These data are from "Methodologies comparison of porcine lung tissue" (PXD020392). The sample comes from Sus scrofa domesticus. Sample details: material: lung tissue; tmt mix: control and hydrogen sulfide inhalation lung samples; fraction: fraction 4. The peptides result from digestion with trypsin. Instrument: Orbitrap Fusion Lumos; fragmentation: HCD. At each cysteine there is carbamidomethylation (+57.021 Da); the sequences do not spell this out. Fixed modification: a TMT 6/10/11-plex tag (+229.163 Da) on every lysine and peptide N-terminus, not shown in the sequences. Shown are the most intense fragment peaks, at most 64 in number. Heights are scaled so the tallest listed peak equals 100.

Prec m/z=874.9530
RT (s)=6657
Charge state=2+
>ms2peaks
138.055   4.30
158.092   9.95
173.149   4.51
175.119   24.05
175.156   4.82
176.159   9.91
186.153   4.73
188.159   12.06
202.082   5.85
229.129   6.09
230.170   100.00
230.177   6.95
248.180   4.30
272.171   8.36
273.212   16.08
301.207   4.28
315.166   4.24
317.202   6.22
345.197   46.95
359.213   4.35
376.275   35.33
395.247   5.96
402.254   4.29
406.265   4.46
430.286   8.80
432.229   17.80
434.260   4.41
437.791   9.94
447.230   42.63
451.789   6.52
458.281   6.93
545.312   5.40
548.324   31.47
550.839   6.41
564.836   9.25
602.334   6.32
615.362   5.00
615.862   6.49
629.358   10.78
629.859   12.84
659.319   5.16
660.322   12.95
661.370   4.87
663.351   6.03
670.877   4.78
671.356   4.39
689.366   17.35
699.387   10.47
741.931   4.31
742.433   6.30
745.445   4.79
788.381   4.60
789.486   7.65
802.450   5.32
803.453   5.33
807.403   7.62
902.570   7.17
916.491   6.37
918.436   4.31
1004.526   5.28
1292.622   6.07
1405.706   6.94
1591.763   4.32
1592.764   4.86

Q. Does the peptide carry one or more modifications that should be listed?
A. The answer is no.

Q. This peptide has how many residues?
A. It contains 15 residues.

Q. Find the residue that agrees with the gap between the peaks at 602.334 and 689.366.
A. The difference is 87.032, which corresponds to serine (S), residue mass 87.032.

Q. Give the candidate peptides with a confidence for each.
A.
- DISGSLNSLADSNAR | 99%

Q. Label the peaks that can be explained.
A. 158.092 y1-NH3, 175.119 y1, 229.129 y2-NH3, 230.170 intact tag, 315.166 SLN internal, 317.202 a1, 345.197 b1, 430.286 a2, 447.230 y4, 458.281 b2, 545.312 b3, 602.334 b4, 661.370 a5, 671.356 b5-H2O, 689.366 b5, 802.450 b6, 803.453 b6 13C, 916.491 b7

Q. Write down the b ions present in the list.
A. b1, b2, b3, b4, b5, b6 and b7.

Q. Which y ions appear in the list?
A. y1 and y4.

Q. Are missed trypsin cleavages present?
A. Zero missed sites.